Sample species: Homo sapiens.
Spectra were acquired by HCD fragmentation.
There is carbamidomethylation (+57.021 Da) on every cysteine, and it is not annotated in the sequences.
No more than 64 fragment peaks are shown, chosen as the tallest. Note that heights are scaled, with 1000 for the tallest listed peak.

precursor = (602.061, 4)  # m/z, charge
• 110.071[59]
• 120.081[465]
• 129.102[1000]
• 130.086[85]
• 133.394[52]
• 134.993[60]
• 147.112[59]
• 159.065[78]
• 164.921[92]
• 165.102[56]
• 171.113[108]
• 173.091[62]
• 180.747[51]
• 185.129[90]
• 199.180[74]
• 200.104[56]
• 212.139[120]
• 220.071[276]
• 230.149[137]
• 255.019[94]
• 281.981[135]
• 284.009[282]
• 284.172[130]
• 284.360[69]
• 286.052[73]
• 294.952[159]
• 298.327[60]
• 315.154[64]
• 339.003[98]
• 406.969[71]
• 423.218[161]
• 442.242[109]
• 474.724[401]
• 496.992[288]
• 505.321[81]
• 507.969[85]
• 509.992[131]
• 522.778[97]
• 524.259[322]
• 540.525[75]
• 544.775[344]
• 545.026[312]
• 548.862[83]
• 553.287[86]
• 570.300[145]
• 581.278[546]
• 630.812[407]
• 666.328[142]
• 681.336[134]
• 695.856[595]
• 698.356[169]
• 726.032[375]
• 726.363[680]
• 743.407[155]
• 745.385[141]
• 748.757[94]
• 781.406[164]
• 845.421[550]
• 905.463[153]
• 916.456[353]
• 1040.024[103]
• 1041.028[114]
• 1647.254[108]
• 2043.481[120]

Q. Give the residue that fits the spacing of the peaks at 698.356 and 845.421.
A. The gap equals 147.065 and corresponds to phenylalanine (F), which has a residue mass of 147.068.

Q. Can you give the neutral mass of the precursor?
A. Taking the proton mass 1.00728 off the m/z and then multiplying by 4 gives 2404.215 Da.

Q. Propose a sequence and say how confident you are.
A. KTPPTAVTEHDVNVAFQQSAHK (confidence 0.99)

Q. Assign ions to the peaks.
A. 110.071 imm H | 120.081 imm F | 129.102 y(1)-H2O | 130.086 y(1)-NH3 | 147.112 y(1) | 212.139 b(2)-H2O | 230.149 b(2) | 284.172 y(2) | 423.218 y(7)^2 | 442.242 y(4) | 522.778 b(10)-H2O^2 | 544.775 y(20)^4 | 545.026 y(20)^4+i | 570.300 y(5) | 681.336 y(6)-NH3 | 695.856 b(13)^2 | 698.356 y(6) | 726.032 y(20)^3 | 726.363 y(20)^3+i | 745.385 b(14)^2 | 845.421 y(7) | 905.463 y(16)^2 | 916.456 y(8) | 1040.024 y(19)^2